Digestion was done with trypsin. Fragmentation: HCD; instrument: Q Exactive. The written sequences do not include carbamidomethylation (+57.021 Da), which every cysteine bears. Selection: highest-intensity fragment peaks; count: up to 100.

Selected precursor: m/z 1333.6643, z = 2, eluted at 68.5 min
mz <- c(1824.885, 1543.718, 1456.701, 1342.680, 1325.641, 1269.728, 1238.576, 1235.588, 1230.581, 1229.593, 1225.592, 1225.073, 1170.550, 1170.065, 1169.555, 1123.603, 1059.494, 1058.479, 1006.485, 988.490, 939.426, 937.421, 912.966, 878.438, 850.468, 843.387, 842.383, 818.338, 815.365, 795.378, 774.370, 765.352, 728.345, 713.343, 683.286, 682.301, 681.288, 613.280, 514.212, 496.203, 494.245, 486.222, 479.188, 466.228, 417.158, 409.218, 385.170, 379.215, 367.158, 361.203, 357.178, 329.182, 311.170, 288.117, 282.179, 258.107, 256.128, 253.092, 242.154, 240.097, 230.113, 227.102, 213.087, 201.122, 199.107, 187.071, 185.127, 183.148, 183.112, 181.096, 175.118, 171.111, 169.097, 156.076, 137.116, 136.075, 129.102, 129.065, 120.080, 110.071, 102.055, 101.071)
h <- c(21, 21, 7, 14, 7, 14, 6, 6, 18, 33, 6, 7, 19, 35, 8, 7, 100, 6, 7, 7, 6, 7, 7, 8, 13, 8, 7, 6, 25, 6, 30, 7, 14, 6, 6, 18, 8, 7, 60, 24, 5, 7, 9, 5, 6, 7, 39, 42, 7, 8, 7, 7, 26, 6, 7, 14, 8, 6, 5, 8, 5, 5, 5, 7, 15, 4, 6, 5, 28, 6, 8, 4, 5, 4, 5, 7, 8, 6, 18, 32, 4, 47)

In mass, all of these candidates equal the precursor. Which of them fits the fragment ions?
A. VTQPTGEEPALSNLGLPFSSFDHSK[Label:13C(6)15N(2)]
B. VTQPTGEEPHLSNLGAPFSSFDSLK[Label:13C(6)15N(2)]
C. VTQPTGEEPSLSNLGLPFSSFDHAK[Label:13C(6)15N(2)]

VTQPTGEEPALSNLGLPFSSFDHSK[Label:13C(6)15N(2)], option A. Count of matched b and y ions: 14 for A, 7 for B and 7 for C.

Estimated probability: 99%
Matched peaks:
imm. Q	101.071
imm. E	102.055
imm. H	110.071
imm. F	120.080
y1-18	137.116
b2-18	183.112
b2	201.122
y2	242.154
internal PTG	256.128
internal PAL	282.179
internal TGE	288.117
b3-18	311.170
b3	329.182
y3-18	361.203
y3	379.215
internal PTGE	385.170
internal TGEE	417.158
y4	494.245
internal PTGEE	514.212
internal PFSSFD	681.288
b7	713.343
y6	728.345
y7	815.365
b8	842.383
y17^2	912.966
b9	939.426
y9	1059.494
y22^2	1169.555
y23-17^2	1225.073
y11	1229.593
y12-17	1325.641
y12	1342.680
y13	1456.701